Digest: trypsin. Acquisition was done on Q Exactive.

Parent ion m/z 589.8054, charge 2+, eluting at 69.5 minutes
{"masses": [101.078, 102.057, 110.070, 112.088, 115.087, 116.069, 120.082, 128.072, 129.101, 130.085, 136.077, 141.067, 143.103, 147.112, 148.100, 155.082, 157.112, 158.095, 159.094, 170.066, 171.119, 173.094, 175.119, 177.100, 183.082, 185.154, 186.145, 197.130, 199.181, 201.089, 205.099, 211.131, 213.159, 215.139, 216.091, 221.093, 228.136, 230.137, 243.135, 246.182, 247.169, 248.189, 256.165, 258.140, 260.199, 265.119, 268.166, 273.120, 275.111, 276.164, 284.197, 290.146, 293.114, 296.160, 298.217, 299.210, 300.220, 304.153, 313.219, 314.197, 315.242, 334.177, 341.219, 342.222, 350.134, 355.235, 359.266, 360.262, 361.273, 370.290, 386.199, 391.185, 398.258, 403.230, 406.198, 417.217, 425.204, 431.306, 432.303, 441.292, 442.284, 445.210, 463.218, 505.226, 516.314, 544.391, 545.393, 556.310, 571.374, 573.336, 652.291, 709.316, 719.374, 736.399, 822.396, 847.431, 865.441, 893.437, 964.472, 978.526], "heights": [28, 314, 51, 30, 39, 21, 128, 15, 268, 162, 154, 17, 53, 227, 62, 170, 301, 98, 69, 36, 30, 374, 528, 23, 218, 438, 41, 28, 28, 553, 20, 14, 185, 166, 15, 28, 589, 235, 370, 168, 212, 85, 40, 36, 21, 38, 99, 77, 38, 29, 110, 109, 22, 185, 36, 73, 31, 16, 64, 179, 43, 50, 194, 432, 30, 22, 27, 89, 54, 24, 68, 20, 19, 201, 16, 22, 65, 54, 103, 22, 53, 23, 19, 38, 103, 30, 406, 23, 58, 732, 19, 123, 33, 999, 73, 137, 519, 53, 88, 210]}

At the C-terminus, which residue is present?
Residue: arginine (R).

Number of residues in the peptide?
Its length is 10 residues.

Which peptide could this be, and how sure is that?
EALEYGLIDR
Confidence: 0.99

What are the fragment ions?
102.057: a(1)
112.088: immonium R-NH3
136.077: immonium Y
173.094: a(2)
175.119: y(1)
201.089: b(2)
215.139: internal LE-CO
221.093: internal YG
243.135: internal LE
265.119: internal EY-CO
273.120: y(2)-NH3
284.197: internal GLI
290.146: y(2)
293.114: internal EY
296.160: b(3)-H2O
334.177: internal YGL
350.134: internal EYG
403.230: y(3)
406.198: internal LEY
425.204: b(4)-H2O
463.218: internal LEYG
516.314: y(4)
556.310: y(5)-NH3
573.336: y(5)
719.374: y(6)-NH3
736.399: y(6)
847.431: y(7)-H2O
865.441: y(7)
978.526: y(8)

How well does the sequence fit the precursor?
Theoretical m/z 589.8062; mass error -1.4 ppm.

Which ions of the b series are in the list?
b2.

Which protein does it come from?
ATP-dependent Clp protease proteolytic subunit (KY290_035449, A0ABQ7U658), residues 259 to 268.

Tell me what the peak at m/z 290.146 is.
The m/z 290.146 peak is y(2), meaning the last 2 residues (DR), charge 1+.